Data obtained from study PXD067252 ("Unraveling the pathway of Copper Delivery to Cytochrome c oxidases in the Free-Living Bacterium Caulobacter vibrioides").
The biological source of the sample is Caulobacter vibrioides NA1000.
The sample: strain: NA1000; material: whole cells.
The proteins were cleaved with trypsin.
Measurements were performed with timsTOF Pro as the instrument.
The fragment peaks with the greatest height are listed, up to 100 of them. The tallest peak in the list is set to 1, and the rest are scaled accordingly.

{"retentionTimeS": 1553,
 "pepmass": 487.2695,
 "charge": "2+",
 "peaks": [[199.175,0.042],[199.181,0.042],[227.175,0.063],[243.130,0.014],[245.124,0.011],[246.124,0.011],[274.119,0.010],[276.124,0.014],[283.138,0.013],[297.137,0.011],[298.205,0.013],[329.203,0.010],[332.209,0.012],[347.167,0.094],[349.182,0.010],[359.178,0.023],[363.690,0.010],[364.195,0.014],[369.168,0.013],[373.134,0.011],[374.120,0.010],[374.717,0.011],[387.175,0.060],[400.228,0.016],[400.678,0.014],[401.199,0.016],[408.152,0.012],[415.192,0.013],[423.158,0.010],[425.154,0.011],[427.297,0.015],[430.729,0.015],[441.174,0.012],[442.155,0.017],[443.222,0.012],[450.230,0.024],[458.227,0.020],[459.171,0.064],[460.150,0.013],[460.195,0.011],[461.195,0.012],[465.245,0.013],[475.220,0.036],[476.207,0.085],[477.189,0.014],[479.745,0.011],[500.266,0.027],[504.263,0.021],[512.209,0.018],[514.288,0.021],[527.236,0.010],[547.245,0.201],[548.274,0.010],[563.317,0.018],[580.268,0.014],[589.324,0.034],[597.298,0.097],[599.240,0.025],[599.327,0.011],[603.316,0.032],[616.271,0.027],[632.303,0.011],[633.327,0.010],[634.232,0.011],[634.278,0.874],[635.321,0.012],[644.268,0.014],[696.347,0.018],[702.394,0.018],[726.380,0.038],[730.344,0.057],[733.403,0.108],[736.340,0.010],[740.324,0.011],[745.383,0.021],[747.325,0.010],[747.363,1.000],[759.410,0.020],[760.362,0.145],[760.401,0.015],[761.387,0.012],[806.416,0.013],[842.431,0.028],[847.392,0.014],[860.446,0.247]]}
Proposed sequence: ILLSAEGDR
Confidence: 0.99
Next best: -
Mods: none; Precursor error: +0.4 ppm; Share of listed intensity explained: 65%; Cleavages seen: 6 of 8; Protein match: Beta sliding clamp (dnaN, B8GXP6); Protein positions: 33-41; Termini: one end was not made by the enzyme; Residues the ladder does not order: G7-R9
Fragment assignments: 199.181 -> a2, 227.175 -> b2, 347.167 -> y3, 373.134 -> int(AEGD), 427.297 -> b4, 430.729 -> y8++, 476.207 -> y4, 547.245 -> y5, 616.271 -> y6-H2O, 634.278 -> y6, 730.344 -> y7-NH3, 747.363 -> y7, 842.431 -> y8-H2O, 860.446 -> y8